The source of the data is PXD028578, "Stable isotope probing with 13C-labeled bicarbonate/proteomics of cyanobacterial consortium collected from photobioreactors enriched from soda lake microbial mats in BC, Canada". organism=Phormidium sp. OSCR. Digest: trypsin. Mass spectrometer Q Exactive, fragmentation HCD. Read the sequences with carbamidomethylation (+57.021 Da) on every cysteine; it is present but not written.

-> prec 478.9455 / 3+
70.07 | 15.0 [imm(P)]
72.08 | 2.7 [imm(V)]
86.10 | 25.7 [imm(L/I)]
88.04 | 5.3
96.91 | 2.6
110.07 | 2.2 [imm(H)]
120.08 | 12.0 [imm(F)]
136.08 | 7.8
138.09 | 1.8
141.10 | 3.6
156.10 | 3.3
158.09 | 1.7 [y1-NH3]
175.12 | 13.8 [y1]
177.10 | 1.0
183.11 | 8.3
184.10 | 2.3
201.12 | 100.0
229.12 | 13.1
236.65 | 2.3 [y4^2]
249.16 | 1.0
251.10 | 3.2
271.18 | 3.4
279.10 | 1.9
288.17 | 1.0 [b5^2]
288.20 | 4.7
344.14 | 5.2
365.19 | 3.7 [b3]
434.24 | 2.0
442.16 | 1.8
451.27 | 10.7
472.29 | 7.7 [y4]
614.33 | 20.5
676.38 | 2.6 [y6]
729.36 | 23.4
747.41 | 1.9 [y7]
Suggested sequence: HQVIPIAGFPVTR (confidence 0.99)
Modified residues: none; Elemental formula: C67H107N19O16; Theoretical neutral mass: 1433.8143 Da; Precursor error: +0.2 ppm; Residues the ladder does not order: H1-V3, I4-P5, G8-F9, P10-T12
Another precursor seems to contribute: DLDYYLR, 2+, precursor 479.24. Ions: 229.12 b2, 288.20 y2, 344.14 b3, 451.27 y3, 614.33 y4, 729.36 y5